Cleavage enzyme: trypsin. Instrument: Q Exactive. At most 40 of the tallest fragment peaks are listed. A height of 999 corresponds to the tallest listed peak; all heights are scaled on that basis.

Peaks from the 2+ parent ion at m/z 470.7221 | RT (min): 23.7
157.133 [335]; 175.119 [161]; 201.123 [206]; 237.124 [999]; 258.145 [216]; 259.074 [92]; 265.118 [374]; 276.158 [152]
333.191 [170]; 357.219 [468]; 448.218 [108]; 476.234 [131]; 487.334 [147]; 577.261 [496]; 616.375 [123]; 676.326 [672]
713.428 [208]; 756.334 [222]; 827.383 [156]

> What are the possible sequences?
TYVEDASR
Reliability: 99%

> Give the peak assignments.
a2 (237.124) | y6 (676.326) | y5 (577.261) | b2 (265.118) | y3 (333.191) | y1 (175.119) | y4 (448.218)

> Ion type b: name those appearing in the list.
b2.